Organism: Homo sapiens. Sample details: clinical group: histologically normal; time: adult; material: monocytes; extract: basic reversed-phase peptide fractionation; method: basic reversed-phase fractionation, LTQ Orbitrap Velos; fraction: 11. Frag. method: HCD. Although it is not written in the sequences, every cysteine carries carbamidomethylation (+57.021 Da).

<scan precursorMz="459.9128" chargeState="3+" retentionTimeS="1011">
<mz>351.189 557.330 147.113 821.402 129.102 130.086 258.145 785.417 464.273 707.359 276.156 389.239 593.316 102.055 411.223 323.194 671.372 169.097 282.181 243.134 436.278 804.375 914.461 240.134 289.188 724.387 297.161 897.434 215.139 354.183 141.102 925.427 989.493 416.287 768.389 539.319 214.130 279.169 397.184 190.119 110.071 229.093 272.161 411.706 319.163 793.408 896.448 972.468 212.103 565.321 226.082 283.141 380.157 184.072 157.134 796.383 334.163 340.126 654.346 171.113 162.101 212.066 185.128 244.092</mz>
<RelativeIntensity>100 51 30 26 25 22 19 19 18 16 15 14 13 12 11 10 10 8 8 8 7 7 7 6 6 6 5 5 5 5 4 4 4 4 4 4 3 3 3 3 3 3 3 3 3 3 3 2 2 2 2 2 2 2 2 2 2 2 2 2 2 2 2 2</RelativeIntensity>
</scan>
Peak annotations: 102.06 is E immonium | 110.07 is H immonium | 129.10 is y(1)-H2O | 130.09 is y(1)-NH3 | 141.10 is PA-CO internal | 147.11 is y(1) | 157.13 is AL-CO internal | 169.10 is PA internal | 185.13 is AL internal | 212.10 is NP internal | 214.13 is b(2) | 215.14 is LE-CO internal | 226.08 is EN-H2O internal | 229.09 is NN internal | 243.13 is LE internal | 244.09 is EN internal | 258.15 is y(2)-H2O | 276.16 is y(2) | 279.17 is y(5)++ | 282.18 is PAL internal | 283.14 is NPA internal | 297.16 is b(5)++ | 323.19 is a(3) | 334.16 is b(3)-NH3 | 351.19 is b(3) | 354.18 is b(6)++ | 389.24 is y(3) | 397.18 is NNPA internal | 411.22 is PALE internal | 436.28 is a(4) | 464.27 is b(4) | 539.32 is y(5)-H2O | 557.33 is y(5) | 565.32 is a(5) | 593.32 is b(5) | 654.35 is y(6)-NH3 | 671.37 is y(6) | 707.36 is b(6) | 768.39 is y(7)-NH3 | 785.42 is y(7) | 793.41 is a(7) | 804.38 is b(7)-NH3 | 821.40 is b(7) | 896.45 is y(8)-H2O | 897.43 is y(8)-NH3 | 914.46 is y(8) | 972.47 is b(9)-NH3 | 989.49 is b(9)
Peptide matches: {"RGHLENNPALEK": "firm"}
Modified residues: none | Calculated mass: 1376.7161 Da | Error: +0.4 ppm | Intensity explained: 91% | Backbone bonds with an ion: 9 of 11 | Precursor neutral mass: 1376.717 Da | Residues the ladder does not order: R1-G2, P8-A9